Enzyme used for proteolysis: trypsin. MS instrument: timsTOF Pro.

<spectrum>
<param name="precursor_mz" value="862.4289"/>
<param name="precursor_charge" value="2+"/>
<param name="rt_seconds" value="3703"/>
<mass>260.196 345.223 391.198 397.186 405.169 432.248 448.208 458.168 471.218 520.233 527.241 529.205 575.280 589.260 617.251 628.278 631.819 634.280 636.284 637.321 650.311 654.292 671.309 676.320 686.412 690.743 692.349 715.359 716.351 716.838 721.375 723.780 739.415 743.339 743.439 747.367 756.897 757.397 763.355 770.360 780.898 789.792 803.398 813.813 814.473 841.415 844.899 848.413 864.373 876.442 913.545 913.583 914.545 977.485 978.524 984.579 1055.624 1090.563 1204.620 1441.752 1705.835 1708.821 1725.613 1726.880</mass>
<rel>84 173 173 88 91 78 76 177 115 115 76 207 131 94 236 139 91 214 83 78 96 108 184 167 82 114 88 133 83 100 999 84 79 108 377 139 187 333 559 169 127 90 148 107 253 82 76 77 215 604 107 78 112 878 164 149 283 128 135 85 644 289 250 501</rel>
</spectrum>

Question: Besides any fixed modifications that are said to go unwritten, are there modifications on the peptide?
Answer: None to report.

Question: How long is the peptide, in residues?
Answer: Length: 15 residues.

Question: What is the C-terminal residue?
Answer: It is arginine (R).

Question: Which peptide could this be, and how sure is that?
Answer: YINENLTISTDDLGR (secure)

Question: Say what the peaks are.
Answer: 345.223 y3, 391.198 b3, 471.218 internal-INEN, 520.233 b4, 575.280 y5, 617.251 b5-NH3, 634.280 b5, 676.320 y6, 715.359 y13-H2O++, 747.367 b6, 763.355 y7, 780.898 y14++, 848.413 b7, 876.442 y8, 977.485 y9, 1090.563 y10, 1204.620 y11

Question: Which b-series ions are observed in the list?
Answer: b3, b4, b5, b6 and b7.

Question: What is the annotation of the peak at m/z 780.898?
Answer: m/z 780.898 is assigned as y14++, that is, the last 14 residues (INENLTISTDDLGR), charge 2+.

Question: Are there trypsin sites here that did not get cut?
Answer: Missed cleavages: none.